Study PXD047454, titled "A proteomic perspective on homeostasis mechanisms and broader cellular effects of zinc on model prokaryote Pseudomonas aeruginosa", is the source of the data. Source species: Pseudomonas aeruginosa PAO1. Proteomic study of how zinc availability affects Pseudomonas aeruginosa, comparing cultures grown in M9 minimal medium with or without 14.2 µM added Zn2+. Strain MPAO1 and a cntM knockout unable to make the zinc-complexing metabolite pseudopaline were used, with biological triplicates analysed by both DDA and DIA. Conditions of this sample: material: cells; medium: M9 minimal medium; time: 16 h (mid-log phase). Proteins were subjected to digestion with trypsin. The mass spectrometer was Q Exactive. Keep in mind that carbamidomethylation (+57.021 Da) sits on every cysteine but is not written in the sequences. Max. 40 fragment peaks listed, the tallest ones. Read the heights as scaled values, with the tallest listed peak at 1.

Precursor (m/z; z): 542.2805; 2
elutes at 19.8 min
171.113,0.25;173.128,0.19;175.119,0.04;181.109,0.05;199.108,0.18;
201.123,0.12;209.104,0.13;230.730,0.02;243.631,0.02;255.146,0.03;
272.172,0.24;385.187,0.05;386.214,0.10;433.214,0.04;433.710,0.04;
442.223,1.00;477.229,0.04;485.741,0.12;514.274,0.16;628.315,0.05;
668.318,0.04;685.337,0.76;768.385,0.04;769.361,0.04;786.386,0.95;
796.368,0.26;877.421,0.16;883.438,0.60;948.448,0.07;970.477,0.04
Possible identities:
* LSPTGNQNPR (confidence 99%)
PTMs: none
Calculated monoisotopic mass: 1082.5469 Da
Precursor mass error: -0.4 ppm
Intensity explained: 86%
Bonds covered: 9 of 9
From protein: Polyphosphate kinase (ppk, P0DP44)
Protein positions: 663-672
Species: Pseudomonas aeruginosa
Annotation:
* 171.113 = int(PT-CO)
* 173.128 = a2
* 175.119 = y1
* 199.108 = int(PT)
* 201.123 = b2
* 255.146 = y2-NH3
* 272.172 = y2
* 385.187 = y7-NH3++
* 386.214 = y3
* 433.214 = y8-H2O++
* 433.710 = y8-NH3++
* 442.223 = y8++
* 477.229 = y9-NH3++
* 485.741 = y9++
* 514.274 = y4
* 628.315 = y5
* 685.337 = y6
* 769.361 = y7-NH3
* 786.386 = y7
* 883.438 = y8
* 970.477 = y9